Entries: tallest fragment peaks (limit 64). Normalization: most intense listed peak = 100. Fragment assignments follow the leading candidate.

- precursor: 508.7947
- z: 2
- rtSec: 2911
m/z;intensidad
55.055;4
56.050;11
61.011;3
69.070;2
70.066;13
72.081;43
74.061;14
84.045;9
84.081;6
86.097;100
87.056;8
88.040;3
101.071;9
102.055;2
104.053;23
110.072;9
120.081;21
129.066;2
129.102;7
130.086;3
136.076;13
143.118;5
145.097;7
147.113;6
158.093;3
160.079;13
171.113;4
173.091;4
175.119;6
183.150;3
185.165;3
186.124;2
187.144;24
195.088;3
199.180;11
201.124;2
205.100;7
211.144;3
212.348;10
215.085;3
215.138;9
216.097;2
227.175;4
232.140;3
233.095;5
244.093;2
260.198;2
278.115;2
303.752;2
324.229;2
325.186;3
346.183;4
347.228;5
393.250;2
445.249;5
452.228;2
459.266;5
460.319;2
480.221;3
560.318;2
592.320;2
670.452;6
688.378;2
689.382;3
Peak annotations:
70.066 imm. P
74.061 imm. T
84.081 imm. K-NH3
86.097 imm. L/I
87.056 imm. N
104.053 imm. M
129.102 y1-H2O
130.086 y1-NH3
147.113 y1
205.100 a2
215.085 b2-H2O
233.095 b2
260.198 y2
324.229 internal-PII
325.186 internal-NPI
347.228 y3
460.319 y4
670.452 y6
Possible peptides:
- MTNPIISLK | 99%
PTMs: none
Molecular formula: C45H81N11O13S
Monoisotopic mass: 1015.5736 Da
Bonds covered: 6 of 8
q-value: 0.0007
Measured neutral mass: 1015.575 Da
Residues the ladder does not order: M1-T2, P4-I5

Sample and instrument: Sample organism: Fructobacillus tropaeoli. Experimental condition: strain: CRL 2034; material: cell-free extract; medium: MRSf; time: 24 h growth; extract: size-exclusion chromatography selenium peak fraction, trypsin digest. The proteins had been digested by trypsin. How were the spectra acquired? On Q Exactive HF, using HCD.